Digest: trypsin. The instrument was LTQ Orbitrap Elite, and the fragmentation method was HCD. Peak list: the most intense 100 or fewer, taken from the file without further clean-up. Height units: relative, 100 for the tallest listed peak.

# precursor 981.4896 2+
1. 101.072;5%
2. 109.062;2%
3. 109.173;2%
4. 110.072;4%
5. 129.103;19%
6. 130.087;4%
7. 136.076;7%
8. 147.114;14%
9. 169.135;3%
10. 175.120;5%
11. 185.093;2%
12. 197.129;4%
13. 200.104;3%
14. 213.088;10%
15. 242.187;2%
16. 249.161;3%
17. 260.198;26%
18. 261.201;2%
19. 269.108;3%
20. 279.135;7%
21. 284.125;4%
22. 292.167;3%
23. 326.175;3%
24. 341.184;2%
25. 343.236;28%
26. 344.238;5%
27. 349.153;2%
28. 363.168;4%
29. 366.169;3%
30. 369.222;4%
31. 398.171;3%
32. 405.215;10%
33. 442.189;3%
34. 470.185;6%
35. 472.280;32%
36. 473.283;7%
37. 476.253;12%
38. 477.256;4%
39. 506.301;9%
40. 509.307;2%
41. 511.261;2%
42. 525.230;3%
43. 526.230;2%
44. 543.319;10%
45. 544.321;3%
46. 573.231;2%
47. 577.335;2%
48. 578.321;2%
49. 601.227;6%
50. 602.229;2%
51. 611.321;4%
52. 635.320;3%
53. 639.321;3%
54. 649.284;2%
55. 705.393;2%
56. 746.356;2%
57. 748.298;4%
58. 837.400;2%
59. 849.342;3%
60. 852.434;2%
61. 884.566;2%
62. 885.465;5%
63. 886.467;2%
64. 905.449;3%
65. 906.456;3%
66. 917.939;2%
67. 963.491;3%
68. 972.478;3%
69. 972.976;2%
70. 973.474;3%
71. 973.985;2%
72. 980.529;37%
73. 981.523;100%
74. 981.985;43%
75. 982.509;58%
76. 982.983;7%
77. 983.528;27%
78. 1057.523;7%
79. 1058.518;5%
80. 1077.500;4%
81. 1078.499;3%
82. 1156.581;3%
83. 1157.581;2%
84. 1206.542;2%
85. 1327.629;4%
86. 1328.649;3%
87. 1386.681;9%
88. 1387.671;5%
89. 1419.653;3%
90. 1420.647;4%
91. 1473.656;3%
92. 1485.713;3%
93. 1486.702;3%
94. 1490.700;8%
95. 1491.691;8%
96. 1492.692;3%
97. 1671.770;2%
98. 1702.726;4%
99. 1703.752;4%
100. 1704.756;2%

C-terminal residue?
K, that is, lysine.

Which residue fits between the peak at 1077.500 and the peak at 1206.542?
The gap equals 129.042 and corresponds to glutamate (E), which has a residue mass of 129.043.

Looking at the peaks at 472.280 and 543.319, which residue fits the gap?
Measured gap 71.039 versus residue mass 71.037: a match to alanine (A).

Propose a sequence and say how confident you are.
KYGQSAGNVGDEGGVAPDIK, probability 0.99

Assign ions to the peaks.
101.072 (imm. Q) | 129.103 (y(1)-H2O) | 130.087 (y(1)-NH3) | 136.076 (imm. Y) | 147.114 (y(1)) | 242.187 (y(2)-H2O) | 260.198 (y(2)) | 261.201 (y(2) 13C) | 284.125 (internal APD) | 292.167 (b(2)) | 326.175 (internal PDI) | 349.153 (internal YGQ) | 472.280 (y(4)) | 473.283 (y(4) 13C) | 543.319 (y(5)) | 544.321 (y(5) 13C) | 635.320 (b(6)) | 885.465 (y(9)) | 886.467 (y(9) 13C) | 905.449 (b(9)) | 906.456 (b(9) 13C) | 972.478 (precursor-H2O++) | 972.976 (precursor-H2O++ 13C) | 973.474 (precursor-H2O++ 13C2) | 1057.523 (y(11)) | 1058.518 (y(11) 13C) | 1077.500 (b(11)) | 1078.499 (b(11) 13C) | 1156.581 (y(12)) | 1157.581 (y(12) 13C) | 1206.542 (b(12)) | 1327.629 (y(14)) | 1419.653 (b(15)) | 1420.647 (b(15) 13C) | 1473.656 (b(16)-NH3) | 1485.713 (y(16)) | 1490.700 (b(16)) | 1491.691 (b(16) 13C) | 1492.692 (b(16) 13C2)

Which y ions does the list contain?
y1, y2, y4, y5, y9, y11, y12, y14 and y16.

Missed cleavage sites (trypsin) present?
1 missed: after K1.

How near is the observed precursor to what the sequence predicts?
A theoretical m/z of 981.4818 puts the error at +8.0 ppm.